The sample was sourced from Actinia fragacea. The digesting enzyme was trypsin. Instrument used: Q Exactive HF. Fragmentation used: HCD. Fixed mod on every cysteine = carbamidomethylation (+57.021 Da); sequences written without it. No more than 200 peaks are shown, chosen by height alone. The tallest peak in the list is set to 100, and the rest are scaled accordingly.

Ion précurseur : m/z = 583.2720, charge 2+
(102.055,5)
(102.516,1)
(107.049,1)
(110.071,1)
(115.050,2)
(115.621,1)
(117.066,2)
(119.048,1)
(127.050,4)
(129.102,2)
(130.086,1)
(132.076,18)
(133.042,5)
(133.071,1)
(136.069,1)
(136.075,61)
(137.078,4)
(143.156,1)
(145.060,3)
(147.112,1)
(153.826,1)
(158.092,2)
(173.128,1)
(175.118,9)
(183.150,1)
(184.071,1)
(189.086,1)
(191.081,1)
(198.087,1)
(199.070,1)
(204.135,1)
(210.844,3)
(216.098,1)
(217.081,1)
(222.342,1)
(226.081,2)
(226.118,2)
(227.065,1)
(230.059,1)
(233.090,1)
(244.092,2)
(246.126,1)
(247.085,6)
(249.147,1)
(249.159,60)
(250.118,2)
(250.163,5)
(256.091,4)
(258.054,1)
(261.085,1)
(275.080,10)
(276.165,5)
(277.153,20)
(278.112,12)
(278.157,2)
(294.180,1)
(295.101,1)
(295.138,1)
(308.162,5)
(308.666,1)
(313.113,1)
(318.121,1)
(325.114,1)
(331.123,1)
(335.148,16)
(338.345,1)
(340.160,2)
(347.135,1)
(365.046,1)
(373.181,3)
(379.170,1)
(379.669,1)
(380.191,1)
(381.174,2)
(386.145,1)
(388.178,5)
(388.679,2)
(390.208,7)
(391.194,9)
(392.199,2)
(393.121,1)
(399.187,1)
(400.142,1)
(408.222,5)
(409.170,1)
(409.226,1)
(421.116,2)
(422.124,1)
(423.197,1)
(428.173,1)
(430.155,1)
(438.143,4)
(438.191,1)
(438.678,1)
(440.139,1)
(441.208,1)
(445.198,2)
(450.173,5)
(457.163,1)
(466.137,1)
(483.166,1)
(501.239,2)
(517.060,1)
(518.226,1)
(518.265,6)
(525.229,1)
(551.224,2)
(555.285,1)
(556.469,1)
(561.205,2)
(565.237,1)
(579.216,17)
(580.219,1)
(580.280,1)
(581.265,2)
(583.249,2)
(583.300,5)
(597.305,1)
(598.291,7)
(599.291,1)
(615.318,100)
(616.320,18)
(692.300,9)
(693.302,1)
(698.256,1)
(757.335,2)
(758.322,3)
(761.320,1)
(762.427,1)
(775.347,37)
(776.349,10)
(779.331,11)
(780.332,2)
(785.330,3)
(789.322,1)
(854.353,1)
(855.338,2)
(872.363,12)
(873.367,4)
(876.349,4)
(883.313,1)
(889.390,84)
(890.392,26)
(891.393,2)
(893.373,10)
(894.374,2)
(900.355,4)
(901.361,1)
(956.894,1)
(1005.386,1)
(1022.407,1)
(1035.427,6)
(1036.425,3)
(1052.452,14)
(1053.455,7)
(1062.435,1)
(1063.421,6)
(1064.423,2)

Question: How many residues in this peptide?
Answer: 9 residues in total.

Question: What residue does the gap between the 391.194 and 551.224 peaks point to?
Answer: Gap: 160.030 | Match: cysteine (C) with carbamidomethylation | Residue mass: 160.031

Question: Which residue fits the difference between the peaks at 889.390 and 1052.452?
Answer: Here the gap is 163.062, a match for tyrosine (Y) with its residue mass of 163.063.

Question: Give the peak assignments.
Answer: C(cam) immonium 133.042, Y immonium 136.075, Y immonium M+1 137.078, y1-NH3 158.092, y1 175.118, int NT-H2O 198.087, int NT 216.098, int PQ 226.118, int NC-CO 247.085, a2 249.159, int YN-CO 250.118, a2 M+1 250.163, int NC 275.080, y2 276.165, b2 277.153, int YN 278.112, b2 M+1 278.157, y5²⁺ 308.162, y5²⁺ M+1 308.666, int PQN 340.160, b3-H2O 373.181, y6-H2O²⁺ 379.170, y6-H2O²⁺ M+1 379.669, int CPQ 386.145, y6²⁺ 388.178, y6²⁺ M+1 388.679, y3 390.208, b3 391.194, b3 M+1 392.199, int YNC 438.143, int PQNT 441.208, y7²⁺ 445.198, y4-NH3 501.239, y4 518.265, b4 551.224, y5-H2O 597.305, y5-NH3 598.291, y5-NH3 M+1 599.291, y5 615.318, y5 M+1 616.320, y6-H2O 757.335, b6-H2O 758.322, y6 775.347, y6 M+1 776.349, b7-H2O 872.363, b7-H2O M+1 873.367, y7 889.390, y7 M+1 890.392, y7 M+2 891.393, y8-NH3 1035.427, y8-NH3 M+1 1036.425, y8 1052.452, y8 M+1 1053.455

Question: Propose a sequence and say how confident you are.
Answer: LYNCPQNTR (confident)